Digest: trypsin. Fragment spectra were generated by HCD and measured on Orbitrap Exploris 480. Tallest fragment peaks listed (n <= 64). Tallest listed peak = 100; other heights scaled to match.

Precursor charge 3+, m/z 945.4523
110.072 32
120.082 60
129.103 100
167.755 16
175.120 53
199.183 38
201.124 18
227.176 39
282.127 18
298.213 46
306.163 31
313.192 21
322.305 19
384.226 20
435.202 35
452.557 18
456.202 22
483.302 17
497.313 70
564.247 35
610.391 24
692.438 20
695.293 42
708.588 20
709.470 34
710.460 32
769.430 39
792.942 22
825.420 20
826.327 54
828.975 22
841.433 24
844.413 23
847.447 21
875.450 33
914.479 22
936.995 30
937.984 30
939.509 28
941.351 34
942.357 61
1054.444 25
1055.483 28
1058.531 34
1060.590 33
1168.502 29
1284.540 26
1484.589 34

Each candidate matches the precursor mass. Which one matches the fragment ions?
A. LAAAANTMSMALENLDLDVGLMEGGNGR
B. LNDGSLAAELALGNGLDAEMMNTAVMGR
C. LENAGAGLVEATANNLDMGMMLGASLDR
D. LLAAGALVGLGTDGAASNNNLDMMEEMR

D, sequence LLAAGALVGLGTDGAASNNNLDMMEEMR. Counting the matched b and y ions gives 1 for A, 1 for B, 1 for C and 14 for D.

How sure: fairly high, 90%
Peak labels: 175.120 -> y1, 199.183 -> a2, 227.176 -> b2, 298.213 -> b3, 306.163 -> y2, 435.202 -> y3, 497.313 -> b6, 564.247 -> y4, 610.391 -> b7, 695.293 -> y5, 709.470 -> b8, 826.327 -> y6, 941.351 -> y7, 1054.444 -> y8, 1168.502 -> y9